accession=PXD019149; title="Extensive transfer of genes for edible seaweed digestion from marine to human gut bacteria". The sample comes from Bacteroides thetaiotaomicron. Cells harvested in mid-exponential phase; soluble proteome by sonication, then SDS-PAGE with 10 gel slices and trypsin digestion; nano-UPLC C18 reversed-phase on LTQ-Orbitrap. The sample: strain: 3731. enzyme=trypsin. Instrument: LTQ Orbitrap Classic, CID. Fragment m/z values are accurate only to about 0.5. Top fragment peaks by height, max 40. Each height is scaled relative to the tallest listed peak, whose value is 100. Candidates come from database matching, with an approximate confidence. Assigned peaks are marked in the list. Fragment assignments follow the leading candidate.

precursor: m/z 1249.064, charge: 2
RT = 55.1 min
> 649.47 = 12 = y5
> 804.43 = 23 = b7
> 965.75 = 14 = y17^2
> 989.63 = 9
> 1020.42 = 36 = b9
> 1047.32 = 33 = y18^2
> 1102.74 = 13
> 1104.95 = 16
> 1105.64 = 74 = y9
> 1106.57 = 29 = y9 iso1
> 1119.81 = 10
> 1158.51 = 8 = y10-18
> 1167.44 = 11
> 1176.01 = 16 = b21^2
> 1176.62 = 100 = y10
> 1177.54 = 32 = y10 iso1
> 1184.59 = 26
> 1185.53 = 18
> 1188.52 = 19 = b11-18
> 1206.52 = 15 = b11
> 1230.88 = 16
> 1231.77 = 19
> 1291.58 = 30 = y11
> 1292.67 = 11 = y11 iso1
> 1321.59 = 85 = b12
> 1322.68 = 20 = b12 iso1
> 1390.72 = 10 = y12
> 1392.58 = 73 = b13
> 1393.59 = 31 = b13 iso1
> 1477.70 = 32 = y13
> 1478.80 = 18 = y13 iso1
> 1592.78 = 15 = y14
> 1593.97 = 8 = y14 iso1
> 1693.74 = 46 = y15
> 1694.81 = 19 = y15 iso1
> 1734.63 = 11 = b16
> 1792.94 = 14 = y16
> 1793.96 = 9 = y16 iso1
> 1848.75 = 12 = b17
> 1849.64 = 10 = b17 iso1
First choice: STTDYHVTDSVDAPMNNPYELK
ID confidence: 99%
Mods: none | Elemental formula: C107H161N27O40S | Explained intensity: 86% | Neutral mass: 2496.113 Da | Order not fixed by the main ion series: S1-D4, P14-N16, P18-L21